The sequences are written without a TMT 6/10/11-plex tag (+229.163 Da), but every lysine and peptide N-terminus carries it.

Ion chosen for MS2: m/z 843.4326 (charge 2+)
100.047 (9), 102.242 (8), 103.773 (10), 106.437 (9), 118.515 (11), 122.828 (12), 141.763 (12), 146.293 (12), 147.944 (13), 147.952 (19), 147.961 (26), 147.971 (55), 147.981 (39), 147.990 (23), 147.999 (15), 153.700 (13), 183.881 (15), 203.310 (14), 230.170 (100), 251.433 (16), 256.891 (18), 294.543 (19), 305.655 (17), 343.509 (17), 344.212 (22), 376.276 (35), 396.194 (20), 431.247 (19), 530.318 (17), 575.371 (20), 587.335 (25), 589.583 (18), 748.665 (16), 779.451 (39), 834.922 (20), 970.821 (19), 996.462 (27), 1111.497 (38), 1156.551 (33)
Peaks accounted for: 230.170 is cleaved tag, 1111.497 is b8, 376.276 is y1, 1156.551 is y8, 996.462 is b7, 587.335 is b4, 344.212 is b1, 575.371 is y3, 834.922 is prec-NH3 2+, 431.247 is b2, 530.318 is b3
Peptide: NSVGYMDDQAK
Confidence: 99%
PTMs: only the fixed ones | Chemical formula: C66[13C]8H118N16[15N]2O24S | Calculated monoisotopic mass: 1684.8496 Da | Error: +0.6 ppm | Intensity explained: 41% | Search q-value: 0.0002 | Species: Canis lupus | Neutral mass: 1684.851 Da

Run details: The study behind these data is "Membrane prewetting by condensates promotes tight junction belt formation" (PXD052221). Sample organism: Canis lupus familiaris. The sample: strain: MDCK-II. Proteolysis: trypsin. The mass spectrometer used for acquisition was Orbitrap Fusion Lumos.